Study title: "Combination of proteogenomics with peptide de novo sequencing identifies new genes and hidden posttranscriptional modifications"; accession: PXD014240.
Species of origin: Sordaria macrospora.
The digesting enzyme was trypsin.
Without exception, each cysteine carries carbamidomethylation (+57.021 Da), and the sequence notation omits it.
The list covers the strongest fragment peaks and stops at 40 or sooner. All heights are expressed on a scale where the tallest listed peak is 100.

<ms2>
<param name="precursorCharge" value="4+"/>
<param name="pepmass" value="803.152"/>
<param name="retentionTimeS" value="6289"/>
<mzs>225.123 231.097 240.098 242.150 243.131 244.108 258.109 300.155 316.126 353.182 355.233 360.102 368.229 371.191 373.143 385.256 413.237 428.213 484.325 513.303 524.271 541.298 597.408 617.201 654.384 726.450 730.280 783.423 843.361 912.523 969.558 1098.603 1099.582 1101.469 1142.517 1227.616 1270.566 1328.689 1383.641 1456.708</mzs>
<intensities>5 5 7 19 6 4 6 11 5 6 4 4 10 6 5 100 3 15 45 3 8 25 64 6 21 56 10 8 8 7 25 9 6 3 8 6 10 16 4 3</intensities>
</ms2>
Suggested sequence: ADIQLLEDDEQIEQLQTEEGWELVPLR
P(correct): 99%
Modified residues: none; Theoretical neutral mass: 3208.5776 Da; Explained intensity: 88%; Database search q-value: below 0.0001; Organism: Sordaria macrospora; Stretches of unproven order: A1-I3, D8-E10, E13-Q16, T17-E18, P25-R27
Explained peaks: {"internal TE": 231.097, "internal EQ-H2O": 240.098, "internal IQ": 242.150, "internal GW": 244.108, "internal EQ": 258.109, "b3": 300.155, "internal EQI-H2O": 353.182, "internal IQL": 355.233, "internal EDD": 360.102, "y3-NH3": 368.229, "internal EQI": 371.191, "y3": 385.256, "b4": 428.213, "y4": 484.325, "a5": 513.303, "b5-NH3": 524.271, "b5": 541.298, "y5": 597.408, "b6": 654.384, "y6": 726.450, "b7": 783.423, "y7": 912.523, "y8": 969.558, "y9": 1098.603, "b10": 1142.517, "b11": 1270.566, "y11": 1328.689, "b12": 1383.641}